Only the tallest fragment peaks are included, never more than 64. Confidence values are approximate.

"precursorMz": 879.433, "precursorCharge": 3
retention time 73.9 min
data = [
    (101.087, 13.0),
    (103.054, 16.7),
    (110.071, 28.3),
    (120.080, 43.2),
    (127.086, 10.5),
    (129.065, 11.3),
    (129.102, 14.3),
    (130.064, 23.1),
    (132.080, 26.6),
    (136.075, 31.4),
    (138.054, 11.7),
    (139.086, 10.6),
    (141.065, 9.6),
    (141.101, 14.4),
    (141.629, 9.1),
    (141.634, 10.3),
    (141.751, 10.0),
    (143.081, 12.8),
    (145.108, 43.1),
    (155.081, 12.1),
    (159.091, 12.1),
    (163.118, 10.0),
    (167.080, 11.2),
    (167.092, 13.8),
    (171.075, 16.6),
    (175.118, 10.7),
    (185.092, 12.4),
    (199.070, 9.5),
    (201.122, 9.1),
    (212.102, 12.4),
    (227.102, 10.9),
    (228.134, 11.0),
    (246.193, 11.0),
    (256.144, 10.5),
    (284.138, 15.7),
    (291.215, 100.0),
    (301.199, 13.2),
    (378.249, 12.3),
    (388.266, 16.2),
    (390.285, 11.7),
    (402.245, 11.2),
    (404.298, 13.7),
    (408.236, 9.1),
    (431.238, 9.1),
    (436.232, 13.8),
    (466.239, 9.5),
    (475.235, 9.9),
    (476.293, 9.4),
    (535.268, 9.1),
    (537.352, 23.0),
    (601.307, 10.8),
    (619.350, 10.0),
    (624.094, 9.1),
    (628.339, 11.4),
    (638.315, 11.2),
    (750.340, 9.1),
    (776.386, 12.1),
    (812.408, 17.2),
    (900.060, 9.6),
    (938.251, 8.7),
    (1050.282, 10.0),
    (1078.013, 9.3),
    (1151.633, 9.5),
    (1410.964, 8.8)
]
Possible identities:
#1 [iTRAQ4plex]-QYPWGVVQVENENHC[Carbamidomethyl]DFVK[iTRAQ4plex] (prob. 0.90)
Modified residues: an iTRAQ 4-plex tag on the N-terminus, carbamidomethylation on C15 and an iTRAQ 4-plex tag on K19 | Chemical formula: C113[13C]6H174N30[15N]2O34S | Monoisotopic mass: 2635.2733 Da | Share of listed intensity explained: 37% | Backbone bonds with an ion: 7 of 18 | Measured neutral mass: 2635.277 Da
Interpreted peaks:
* 291.22 = y1
* 390.29 = y2
* 537.35 = y3
* 812.41 = y5
* 475.24 = y6²⁺
* 436.23 = b2
* 776.39 = b5
* 408.24 = a2
* 110.07 = imm H
* 120.08 = imm F
* 136.08 = imm Y
* 159.09 = imm W
* 145.11 = whole tag

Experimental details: Organism: Homo sapiens. Sample conditions: material: brain vessel tissue; groups in itraq mix: control and three intracranial aneurysm subgroups (pooled). Enzyme used for proteolysis: trypsin. These are HCD spectra acquired on LTQ Orbitrap.